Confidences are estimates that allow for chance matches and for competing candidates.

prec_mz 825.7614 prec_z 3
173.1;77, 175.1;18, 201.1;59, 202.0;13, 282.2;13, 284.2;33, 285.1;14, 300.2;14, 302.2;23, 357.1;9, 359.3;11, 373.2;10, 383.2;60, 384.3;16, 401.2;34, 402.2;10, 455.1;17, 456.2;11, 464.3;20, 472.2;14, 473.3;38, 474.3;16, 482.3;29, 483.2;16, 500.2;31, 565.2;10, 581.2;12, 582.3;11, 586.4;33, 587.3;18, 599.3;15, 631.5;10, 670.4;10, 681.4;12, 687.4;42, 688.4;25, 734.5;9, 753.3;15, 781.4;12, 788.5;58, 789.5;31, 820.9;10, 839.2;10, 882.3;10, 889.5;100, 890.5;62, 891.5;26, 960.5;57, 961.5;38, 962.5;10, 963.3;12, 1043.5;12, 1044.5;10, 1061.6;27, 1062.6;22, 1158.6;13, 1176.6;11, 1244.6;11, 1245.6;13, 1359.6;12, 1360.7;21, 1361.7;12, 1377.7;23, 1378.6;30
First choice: TVTVVVNDGNVDSNTATTTINIAR
Confidence: 99%
PTMs: none
Theoretical neutral mass: 2474.2613 Da
Error: +0.4 ppm
Matched intensity: 75%
Cleavages seen: 15 of 23
From protein: Hemolysin-type calcium-binding region (Tery_3470, Q10YW4)
Protein's organism: Trichodesmium erythraeum
Residues whose order the peaks leave open: T1-V2, D8-V11, D12-N14, I22-A23
Fragment annotation:
175.1,y1
359.3,y3
473.3,y4
586.4,y5
687.4,y6
788.5,y7
889.5,y8
960.5,y9
1061.6,y10
1377.7,y13
882.3,y17^2+
201.1,b2
302.2,b3
401.2,b4
599.3,b6
670.4,y6-17
1043.5,y10-18
1158.6,y11-17
1244.6,y12-18
1245.6,y12-17
1359.6,y13-18
1360.7,y13-17
284.2,b3-18
383.2,b4-18
482.3,b5-18
173.1,a2
373.2,a4
500.2,b5 or b10^2+
384.3,b4-18 13C
402.2,b4 13C
474.3,y4 13C
688.4,y6 13C
789.5,y7 13C
890.5,y8 13C
961.5,y9 13C
1062.6,y10 13C
1361.7,y13-17 13C

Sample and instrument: Species sampled: Trichodesmium erythraeum IMS101. Recorded for this sample: strain: IMS101. Proteolysis was carried out with trypsin. Instrument = Orbitrap Fusion. Fragment masses are of low resolution, good to about 0.5 m/z.